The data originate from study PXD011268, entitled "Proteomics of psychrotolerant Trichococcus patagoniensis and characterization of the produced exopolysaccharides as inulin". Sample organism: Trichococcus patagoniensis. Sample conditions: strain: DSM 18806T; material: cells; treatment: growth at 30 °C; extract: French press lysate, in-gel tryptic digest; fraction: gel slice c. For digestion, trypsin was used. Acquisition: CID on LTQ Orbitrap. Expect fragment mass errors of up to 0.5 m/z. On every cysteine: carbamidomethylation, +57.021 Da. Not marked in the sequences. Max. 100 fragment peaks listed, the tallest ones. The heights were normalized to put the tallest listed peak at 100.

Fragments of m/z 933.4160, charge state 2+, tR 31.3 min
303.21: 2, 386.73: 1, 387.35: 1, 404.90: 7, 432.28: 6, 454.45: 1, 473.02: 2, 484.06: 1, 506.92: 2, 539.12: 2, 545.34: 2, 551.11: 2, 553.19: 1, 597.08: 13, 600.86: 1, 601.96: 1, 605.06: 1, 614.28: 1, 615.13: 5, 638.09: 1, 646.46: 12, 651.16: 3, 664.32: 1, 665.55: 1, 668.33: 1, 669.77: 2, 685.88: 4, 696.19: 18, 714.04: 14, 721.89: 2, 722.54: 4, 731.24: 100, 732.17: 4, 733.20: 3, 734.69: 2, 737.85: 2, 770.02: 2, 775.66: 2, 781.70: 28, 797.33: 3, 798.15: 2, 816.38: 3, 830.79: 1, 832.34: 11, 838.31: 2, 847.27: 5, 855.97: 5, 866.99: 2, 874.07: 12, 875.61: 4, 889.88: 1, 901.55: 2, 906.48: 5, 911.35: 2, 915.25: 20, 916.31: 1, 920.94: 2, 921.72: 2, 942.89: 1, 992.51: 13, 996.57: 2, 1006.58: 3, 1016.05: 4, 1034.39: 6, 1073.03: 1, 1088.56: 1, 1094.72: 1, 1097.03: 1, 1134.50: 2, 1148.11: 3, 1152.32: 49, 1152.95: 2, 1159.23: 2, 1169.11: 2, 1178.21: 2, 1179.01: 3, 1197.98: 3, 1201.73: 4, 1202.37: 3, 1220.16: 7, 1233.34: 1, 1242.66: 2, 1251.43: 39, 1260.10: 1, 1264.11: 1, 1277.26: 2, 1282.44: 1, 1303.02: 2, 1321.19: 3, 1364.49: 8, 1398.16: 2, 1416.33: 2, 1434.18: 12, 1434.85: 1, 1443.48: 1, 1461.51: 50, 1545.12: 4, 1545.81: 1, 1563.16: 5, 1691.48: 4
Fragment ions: 303.21 is y2, 432.28 is y3, 545.34 is y4, 646.46 is y5, 832.34 is y7, 992.51 is y8, 1152.32 is y9, 1251.43 is y10, 1364.49 is y11, 1461.51 is y12, 731.24 is y12++, 781.70 is y13++, 847.27 is y14++, 404.90 is b4, 615.13 is b6, 714.04 is b7, 874.07 is b8, 1034.39 is b9, 1220.16 is b11, 1321.19 is b12, 1434.18 is b13, 1691.48 is b15, 597.08 is b6-H2O, 696.19 is b7-H2O, 1202.37 is b11-H2O
Call: N(deam)GMTPIVCCGETLEQR
Confidence: high, 99%
PTMs: deamidation on N1; Formula: C74H124N22O28S3; Explained intensity: 71%; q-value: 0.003; From protein: Triosephosphate isomerase (tpiA, A0A2T5IN60); Protein's organism: Trichococcus patagoniensis; Measured neutral mass: 1864.817 Da